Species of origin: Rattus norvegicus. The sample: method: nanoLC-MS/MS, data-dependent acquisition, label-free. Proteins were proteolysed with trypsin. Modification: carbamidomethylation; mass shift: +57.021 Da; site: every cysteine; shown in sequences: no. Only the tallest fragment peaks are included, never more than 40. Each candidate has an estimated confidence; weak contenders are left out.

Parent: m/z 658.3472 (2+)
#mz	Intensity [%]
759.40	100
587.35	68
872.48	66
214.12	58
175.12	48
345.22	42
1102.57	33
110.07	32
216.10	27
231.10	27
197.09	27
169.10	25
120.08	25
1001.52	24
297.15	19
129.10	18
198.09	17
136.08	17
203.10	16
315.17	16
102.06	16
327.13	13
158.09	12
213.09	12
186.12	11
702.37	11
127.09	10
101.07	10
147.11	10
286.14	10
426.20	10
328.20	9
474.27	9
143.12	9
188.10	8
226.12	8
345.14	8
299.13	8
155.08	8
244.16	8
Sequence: VNTEIGDLEGLR
Assignment confidence: 99%
PTMs: none; Matched intensity: 79%; Bond coverage: 9 of 11; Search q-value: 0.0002; Observed mass: 1314.680 Da
Marked peaks: immonium E at 102.06 | y1-NH3+ at 158.09 | y1+ at 175.12 | a2+ at 186.12 | internal NT-CO at 188.10 | b2-NH3+ at 197.09 | internal NT-H2O at 198.09 | internal TE-CO at 203.10 | internal TE-H2O at 213.09 | b2+ at 214.12 | internal NT at 216.10 | internal TE at 231.10 | internal IGD at 286.14 | b3-H2O+ at 297.15 | b3+ at 315.17 | internal NTE-H2O at 327.13 | y3-NH3+ at 328.20 | internal NTE at 345.14 | y3+ at 345.22 | b4-H2O+ at 426.20 | y4+ at 474.27 | y5+ at 587.35 | y6+ at 702.37 | y7+ at 759.40 | y8+ at 872.48 | y9+ at 1001.52 | y10+ at 1102.57